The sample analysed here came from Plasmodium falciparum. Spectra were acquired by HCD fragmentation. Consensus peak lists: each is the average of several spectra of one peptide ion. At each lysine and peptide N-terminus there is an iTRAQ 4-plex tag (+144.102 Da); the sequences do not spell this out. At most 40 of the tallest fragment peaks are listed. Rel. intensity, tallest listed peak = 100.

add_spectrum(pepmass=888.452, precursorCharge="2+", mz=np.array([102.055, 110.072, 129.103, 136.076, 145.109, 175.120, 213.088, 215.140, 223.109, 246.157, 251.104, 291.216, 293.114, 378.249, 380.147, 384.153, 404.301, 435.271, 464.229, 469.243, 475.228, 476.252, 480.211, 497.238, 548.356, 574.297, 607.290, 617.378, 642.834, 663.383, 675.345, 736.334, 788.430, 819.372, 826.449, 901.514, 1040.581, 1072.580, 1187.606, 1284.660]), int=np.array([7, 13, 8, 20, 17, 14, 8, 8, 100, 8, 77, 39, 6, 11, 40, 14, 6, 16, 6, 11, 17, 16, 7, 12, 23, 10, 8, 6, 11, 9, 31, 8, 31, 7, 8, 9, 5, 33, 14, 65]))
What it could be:
1. TTEMETLYDLGSK, 99%
Elemental formula: C71[13C]6H126N16[15N]2O27S
Theoretical neutral mass: 1774.8903 Da
Matched intensity: 29%
Order not fixed by the main ion series: T2-E3, T6-L7
Peak labels:
102.055	imm(E)
136.076	imm(Y)
145.109	tag ion
246.157	b1
291.216	y1
378.249	y2
435.271	y3
475.228	int. METL
476.252	b3
548.356	y4
607.290	b4
663.383	y5
736.334	b5
819.372	b6-H2O
826.449	y6
1040.581	y8